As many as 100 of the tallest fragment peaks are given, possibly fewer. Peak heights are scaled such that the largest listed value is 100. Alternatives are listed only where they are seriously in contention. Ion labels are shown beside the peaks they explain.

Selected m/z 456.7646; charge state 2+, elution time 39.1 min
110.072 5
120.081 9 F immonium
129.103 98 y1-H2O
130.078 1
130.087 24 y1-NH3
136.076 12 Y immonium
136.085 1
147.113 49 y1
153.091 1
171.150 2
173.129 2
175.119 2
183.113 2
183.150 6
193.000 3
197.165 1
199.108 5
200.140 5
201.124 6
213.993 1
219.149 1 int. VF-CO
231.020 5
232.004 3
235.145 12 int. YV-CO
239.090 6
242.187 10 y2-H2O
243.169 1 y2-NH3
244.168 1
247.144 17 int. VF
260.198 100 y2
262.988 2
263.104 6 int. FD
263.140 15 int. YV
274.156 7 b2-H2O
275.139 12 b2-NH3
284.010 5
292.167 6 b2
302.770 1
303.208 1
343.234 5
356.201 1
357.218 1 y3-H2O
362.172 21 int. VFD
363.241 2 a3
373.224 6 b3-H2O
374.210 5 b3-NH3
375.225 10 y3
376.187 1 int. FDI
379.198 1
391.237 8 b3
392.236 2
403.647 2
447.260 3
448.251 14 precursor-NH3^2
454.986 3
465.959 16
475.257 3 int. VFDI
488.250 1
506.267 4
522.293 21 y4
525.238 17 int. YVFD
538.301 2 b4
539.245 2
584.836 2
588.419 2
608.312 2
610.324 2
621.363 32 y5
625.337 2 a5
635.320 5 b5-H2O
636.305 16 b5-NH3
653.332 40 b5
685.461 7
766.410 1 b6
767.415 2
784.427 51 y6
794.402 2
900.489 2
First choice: KYVFDIK
Confidence: very strong, 99%
Mods: none
Monoisotopic mass: 911.5117 Da
From protein: E3 ubiquitin-protein ligase MYLIP (MYLIP, Q8WY64)
Taxon: Homo sapiens
Measured neutral mass: 911.515 Da
Residues whose order the peaks leave open: none

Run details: The biological material was derived from Homo sapiens. Proteins were digested with trypsin. How were the ions fragmented? By HCD.